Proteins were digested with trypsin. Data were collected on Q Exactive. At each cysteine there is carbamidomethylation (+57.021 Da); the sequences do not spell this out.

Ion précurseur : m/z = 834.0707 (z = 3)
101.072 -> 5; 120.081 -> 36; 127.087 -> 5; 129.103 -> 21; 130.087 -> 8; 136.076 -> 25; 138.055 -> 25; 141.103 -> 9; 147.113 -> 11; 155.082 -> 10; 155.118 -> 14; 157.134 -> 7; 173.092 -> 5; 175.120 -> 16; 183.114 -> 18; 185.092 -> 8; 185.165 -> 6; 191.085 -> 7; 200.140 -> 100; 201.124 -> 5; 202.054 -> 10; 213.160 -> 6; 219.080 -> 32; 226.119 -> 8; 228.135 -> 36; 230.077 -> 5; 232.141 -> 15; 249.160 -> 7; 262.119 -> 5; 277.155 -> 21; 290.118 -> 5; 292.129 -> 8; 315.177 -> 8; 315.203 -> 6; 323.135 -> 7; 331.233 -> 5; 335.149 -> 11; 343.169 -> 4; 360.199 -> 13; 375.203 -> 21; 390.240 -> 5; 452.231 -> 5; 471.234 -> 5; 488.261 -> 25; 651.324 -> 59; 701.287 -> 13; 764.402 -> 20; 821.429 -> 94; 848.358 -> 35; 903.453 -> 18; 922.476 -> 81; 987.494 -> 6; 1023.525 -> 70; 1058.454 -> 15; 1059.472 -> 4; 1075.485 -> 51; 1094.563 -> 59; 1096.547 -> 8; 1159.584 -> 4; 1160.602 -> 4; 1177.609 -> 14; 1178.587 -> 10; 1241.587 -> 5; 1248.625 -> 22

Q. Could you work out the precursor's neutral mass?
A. By the relation M = (m/z − 1.00728) × 3, M is 2499.190 Da.

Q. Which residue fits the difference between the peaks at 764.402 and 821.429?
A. A difference of 57.027 is observed; it matches glycine (G), residue mass 57.021.

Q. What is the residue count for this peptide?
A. Number of residues: 22.

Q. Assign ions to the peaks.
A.
175.120  y1
232.141  y2
360.199  y3
488.261  y4
651.324  y5
764.402  y6
821.429  y7
922.476  y8
1023.525  y9
1094.563  y10
1241.587  y11
228.135  b2
375.203  b3
1075.485  b9
343.169  y3-NH3
471.234  b4-H2O
1058.454  b9-NH3
200.140  a2
155.082  int AT-H2O
173.092  int AT
191.085  int AM[Oxidation]-CO
219.080  int AM[Oxidation]
230.077  int DN
249.160  int LY-CO
262.119  int FN
277.155  int LY
290.118  int AM[Oxidation]A
292.129  int YQ
101.072  immonium Q
120.081  immonium F
136.076  immonium Y

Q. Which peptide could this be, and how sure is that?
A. NLFNKDNNDIAM[Oxidation]ATTGLYQQGR
Confidence: near certain

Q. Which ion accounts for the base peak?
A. Ion: a2. m/z: 200.140. Corresponds to the first 2 residues (NL), charge 1+, minus CO.

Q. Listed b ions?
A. b2, b3 and b9.